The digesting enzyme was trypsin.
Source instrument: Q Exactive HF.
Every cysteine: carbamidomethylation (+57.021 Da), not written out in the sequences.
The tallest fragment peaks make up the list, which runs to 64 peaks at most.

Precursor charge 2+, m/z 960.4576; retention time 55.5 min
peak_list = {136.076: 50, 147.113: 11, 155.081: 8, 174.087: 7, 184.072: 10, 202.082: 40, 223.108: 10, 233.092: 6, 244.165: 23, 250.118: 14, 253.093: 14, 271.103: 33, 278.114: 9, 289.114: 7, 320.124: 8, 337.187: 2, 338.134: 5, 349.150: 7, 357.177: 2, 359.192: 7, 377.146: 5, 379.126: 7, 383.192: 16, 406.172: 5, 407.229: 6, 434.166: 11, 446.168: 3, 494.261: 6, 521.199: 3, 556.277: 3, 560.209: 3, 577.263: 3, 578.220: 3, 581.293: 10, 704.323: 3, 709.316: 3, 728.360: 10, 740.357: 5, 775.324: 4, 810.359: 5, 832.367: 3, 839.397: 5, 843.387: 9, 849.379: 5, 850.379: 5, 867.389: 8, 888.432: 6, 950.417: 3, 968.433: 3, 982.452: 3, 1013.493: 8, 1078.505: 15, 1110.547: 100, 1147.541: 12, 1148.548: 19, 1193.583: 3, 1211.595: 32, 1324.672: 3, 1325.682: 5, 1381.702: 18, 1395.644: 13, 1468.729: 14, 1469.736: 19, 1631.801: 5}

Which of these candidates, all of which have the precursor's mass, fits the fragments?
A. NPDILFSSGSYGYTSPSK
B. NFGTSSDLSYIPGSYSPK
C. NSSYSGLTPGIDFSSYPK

The peptide is NSSYSGLTPGIDFSSYPK (C).

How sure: 99%
Peak annotations:
y1+	147.113
y2+	244.165
y3+	407.229
y4+	494.261
y5+	581.293
y6+	728.360
y7+	843.387
y9+	1013.493
y10+	1110.547
y11+	1211.595
y12+	1324.672
y13+	1381.702
y14+	1468.729
y15+	1631.801
b2+	202.082
b3+	289.114
b7+	709.316
b8+	810.359
y11-H2O+	1193.583
b2-H2O+	184.072
b3-H2O+	271.103
b4-H2O+	434.166
b5-H2O+	521.199
b6-H2O+	578.220
a2+	174.087
int(PG)	155.081
int(SSY-H2O)	320.124
int(SSY)	338.134
int(SGLT)	359.192
int(PGID)	383.192
immonium Y	136.076
y14+ 13C	1469.736